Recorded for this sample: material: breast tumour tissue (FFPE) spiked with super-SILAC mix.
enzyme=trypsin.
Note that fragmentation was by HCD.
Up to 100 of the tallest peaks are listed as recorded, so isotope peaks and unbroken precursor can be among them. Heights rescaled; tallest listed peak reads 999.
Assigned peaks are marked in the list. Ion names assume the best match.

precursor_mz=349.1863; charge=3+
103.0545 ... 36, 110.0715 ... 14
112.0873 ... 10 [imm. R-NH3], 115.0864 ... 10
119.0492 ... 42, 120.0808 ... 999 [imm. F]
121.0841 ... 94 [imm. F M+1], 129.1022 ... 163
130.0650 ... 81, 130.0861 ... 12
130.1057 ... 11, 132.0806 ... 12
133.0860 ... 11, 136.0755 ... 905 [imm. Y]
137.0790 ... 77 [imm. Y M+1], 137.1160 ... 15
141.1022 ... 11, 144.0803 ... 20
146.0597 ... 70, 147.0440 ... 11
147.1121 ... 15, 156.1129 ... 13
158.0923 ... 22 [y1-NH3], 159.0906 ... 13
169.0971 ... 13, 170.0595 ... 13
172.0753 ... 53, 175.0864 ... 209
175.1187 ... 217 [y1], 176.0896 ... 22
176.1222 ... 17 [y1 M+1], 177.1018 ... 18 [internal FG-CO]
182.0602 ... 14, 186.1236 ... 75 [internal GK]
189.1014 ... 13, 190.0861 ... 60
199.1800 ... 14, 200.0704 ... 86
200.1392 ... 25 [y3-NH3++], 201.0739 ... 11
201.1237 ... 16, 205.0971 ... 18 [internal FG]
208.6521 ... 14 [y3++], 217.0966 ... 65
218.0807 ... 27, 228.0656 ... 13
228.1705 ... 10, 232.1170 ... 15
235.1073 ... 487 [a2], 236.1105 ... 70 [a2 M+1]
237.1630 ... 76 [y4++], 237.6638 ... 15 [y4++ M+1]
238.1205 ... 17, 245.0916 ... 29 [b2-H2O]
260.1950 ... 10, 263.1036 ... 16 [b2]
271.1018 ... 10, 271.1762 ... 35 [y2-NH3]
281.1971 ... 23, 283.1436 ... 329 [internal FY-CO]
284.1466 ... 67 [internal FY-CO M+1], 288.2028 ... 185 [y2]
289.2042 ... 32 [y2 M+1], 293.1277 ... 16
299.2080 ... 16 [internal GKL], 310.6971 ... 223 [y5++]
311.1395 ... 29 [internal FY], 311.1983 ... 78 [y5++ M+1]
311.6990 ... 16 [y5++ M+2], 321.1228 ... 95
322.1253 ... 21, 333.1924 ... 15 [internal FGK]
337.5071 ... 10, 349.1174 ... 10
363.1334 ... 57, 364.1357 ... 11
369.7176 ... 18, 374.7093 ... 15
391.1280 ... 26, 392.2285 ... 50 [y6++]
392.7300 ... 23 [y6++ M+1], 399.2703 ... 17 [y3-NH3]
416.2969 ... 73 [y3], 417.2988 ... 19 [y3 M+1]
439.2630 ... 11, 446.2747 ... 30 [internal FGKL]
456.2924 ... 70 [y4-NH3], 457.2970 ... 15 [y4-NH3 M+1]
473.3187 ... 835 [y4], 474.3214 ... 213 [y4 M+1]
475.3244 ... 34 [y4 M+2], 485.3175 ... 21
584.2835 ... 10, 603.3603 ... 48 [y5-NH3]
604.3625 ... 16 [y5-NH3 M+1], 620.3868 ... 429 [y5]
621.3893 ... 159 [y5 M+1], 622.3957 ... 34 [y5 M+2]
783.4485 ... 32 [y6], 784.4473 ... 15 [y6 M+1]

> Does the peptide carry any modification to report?
The answer is no.

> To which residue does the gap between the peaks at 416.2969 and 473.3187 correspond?
They sit 57.0218 apart, and that matches glycine (G) (residue mass 57.0215).

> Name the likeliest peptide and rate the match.
DFYFGKLR
ID confidence: near certain

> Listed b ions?
b2.

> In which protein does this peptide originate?
Microtubule-associated protein RP/EB family member 1 (MAPRE1, Q15691), residues 215 to 222; number of other genes with the same peptide: 1.

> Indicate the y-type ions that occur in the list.
y1, y2, y3, y4, y5 and y6.